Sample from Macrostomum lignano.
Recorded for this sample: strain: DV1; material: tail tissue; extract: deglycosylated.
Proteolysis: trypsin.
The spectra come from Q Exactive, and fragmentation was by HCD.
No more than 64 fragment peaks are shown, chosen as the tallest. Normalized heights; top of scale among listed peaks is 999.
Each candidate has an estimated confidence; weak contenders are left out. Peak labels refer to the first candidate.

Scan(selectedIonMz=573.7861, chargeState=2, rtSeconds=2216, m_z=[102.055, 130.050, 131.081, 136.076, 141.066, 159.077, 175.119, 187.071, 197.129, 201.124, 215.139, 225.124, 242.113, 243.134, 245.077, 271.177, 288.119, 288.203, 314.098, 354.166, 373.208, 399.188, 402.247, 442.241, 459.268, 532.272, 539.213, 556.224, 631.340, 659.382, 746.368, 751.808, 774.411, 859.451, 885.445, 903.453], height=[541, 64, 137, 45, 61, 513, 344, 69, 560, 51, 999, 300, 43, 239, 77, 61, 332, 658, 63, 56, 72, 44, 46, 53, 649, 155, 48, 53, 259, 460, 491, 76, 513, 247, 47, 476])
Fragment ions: y1 +R at 175.12, y2 +L at 288.20, y4 +ED at 532.27, y5 +V at 631.34, y6 +D at 746.37, y7 +I at 859.45, b2 +TG at 159.08, b3 +E at 288.12, y2-NH3 at 271.18, b2-H2O at 141.07, a2 at 131.08, imm. E at 102.06
Putative IDs:
- TGEIDVEDLR: 99%
Calculated monoisotopic mass: 1145.5564 Da; Error: +1.1 ppm; Share of listed intensity explained: 43%; Order not fixed by the main ion series: T1-G2, E7-D8